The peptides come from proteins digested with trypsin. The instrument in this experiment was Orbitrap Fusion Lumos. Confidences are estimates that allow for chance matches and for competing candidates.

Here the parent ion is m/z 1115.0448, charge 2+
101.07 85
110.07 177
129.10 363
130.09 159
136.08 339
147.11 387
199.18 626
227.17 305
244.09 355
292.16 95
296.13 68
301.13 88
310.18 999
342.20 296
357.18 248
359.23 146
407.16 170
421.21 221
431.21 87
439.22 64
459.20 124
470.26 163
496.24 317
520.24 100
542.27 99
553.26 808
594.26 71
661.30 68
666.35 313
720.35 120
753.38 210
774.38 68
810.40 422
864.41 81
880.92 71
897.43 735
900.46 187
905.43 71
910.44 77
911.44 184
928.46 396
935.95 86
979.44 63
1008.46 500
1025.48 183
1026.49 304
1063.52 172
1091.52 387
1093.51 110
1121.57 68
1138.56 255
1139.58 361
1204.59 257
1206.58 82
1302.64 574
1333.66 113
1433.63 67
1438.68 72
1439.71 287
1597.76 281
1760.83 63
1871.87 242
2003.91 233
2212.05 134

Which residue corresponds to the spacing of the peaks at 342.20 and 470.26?
Here the gap is 128.06, a match for glutamine (Q) with its residue mass of 128.06.

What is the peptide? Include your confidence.
LIDQYGTHYLQSGSLGGEYK 99%

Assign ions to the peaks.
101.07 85 imm. Q
110.07 177 imm. H
129.10 363 y1-H2O
130.09 159 y1-NH3
136.08 339 imm. Y
147.11 387 y1
199.18 626 a2
227.17 305 b2
244.09 355 internal-DQ
292.16 95 y2-H2O
296.13 68 internal-GTH
301.13 88 internal-HY
310.18 999 y2
342.20 296 b3
357.18 248 internal-IDQ
359.23 146 ?
407.16 170 internal-DQY
421.21 221 y3-H2O
431.21 87 ?
439.22 64 y3
459.20 124 internal-YGTH
470.26 163 b4
496.24 317 y4
520.24 100 internal-IDQY
542.27 99 ?
553.26 808 y5
594.26 71 ?
661.30 68 ?
666.35 313 y6
720.35 120 ?
753.38 210 y7
774.38 68 ?
810.40 422 y8
864.41 81 ?
880.92 71 ?
897.43 735 y9
900.46 187 a8
905.43 71 ?
910.44 77 b8-H2O
911.44 184 b8-NH3
928.46 396 b8
935.95 86 y17-NH3++
979.44 63 ?
1008.46 500 y10-NH3
1025.48 183 y10
1026.49 304 ?
1063.52 172 a9
1091.52 387 b9
1093.51 110 ?
1121.57 68 ?
1138.56 255 y11
1139.58 361 ?
1204.59 257 b10
1206.58 82 ?
1302.64 574 ?
1333.66 113 ?
1433.63 67 ?
1438.68 72 y13
1439.71 287 ?
1597.76 281 ?
1760.83 63 ?
1871.87 242 ?
2003.91 233 ?
2212.05 134 ?

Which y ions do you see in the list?
y1, y2, y3, y4, y5, y6, y7, y8, y9, y10, y11 and y13.

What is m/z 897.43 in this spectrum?
The ion y9 gives the peak at m/z 897.43; it corresponds to the last 9 residues (SGSLGGEYK), charge 1+.

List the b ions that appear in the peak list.
b2, b3, b4, b8, b9 and b10.